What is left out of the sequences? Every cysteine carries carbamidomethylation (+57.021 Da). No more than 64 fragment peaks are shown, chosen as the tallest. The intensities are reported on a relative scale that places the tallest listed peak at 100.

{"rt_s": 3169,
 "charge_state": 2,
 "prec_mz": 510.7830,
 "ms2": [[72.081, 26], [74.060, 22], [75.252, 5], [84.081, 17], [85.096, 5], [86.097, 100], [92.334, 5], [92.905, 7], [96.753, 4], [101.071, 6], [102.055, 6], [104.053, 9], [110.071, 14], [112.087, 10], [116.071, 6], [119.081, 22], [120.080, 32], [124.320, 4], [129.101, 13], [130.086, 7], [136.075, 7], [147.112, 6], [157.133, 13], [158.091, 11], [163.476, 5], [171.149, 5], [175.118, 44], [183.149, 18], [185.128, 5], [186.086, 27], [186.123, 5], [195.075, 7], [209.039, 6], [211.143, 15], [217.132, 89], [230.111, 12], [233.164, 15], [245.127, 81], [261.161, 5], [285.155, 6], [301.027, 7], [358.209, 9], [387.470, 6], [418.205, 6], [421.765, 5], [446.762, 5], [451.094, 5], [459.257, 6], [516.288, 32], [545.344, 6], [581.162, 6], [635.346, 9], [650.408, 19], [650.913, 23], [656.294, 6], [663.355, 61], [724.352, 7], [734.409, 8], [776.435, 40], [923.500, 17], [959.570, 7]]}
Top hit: PFIFGAAAAR
Estimated confidence: very high
Formula: C49H73N13O11
Monoisotopic mass: 1019.5553 Da
Precursor mass error: -3.7 ppm
Backbone bonds with an ion: 5 of 9
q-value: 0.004
From protein: (Glutamate-ammonia-ligase) adenylyltransferase, subunit B (glnEb, A0A0K2G9U0)
Observed mass: 1019.551 Da
Order not fixed by the main ion series: G5-A9
Labelled peaks: 86.097 Imm-L/I, 112.087 Imm-R-NH3, 120.080 Imm-F, 158.091 y1-NH3, 175.118 y1, 217.132 a2, 233.164 int. FI-CO, 245.127 b2, 261.161 int. FI, 285.155 int. AAAA, 358.209 b3, 516.288 y6, 663.355 y7, 776.435 y8, 923.500 y9

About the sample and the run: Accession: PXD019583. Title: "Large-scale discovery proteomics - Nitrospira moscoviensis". The sample was sourced from Nitrospira moscoviensis. Recorded for this sample: run type: fraction series; strain: M-1; genome: NZ_CP011801.1; material: cells; medium: NOB mineral salts medium with nitrite; setting: membrane bioreactor, steady state; extract: soluble protein fraction, high pH reversed-phase fractionated; fraction: high pH fraction 8. Digestion of the proteins employed trypsin. Instrument used: Q Exactive.